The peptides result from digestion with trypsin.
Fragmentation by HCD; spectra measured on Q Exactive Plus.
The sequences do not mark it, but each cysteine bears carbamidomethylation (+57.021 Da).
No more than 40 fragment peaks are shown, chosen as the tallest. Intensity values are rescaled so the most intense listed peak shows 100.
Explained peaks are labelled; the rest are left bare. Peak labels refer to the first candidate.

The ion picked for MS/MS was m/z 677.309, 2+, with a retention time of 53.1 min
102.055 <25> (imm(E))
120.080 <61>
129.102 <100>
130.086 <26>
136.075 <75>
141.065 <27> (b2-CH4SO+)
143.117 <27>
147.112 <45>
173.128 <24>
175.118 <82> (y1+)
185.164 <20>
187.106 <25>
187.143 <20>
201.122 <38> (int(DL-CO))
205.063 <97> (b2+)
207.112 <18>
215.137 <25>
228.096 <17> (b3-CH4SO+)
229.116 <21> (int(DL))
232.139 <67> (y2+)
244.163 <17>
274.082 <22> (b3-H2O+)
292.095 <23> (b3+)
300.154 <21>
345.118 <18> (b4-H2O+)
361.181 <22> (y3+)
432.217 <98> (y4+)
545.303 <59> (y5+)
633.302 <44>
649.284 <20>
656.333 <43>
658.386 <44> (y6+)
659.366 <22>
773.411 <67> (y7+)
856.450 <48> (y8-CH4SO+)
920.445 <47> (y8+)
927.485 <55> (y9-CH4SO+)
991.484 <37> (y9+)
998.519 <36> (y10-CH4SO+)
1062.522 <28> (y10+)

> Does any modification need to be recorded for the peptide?
Yes - oxidation on M1 and oxidation on M6.

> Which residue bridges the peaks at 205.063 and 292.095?
Gap: 87.032 | Match: serine (S) | Residue mass: 87.032

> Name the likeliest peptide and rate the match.
M(ox)GSAAM(ox)DLIAEGR
Confidence: 99%

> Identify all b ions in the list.
b2 and b3.

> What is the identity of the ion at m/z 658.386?
The signal at m/z 658.386 is annotated y6+: the last 6 residues (LIAEGR), charge 1+.

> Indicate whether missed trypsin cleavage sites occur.
The peptide contains none.

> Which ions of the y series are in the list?
y1, y2, y3, y4, y5, y6, y7, y8, y9 and y10.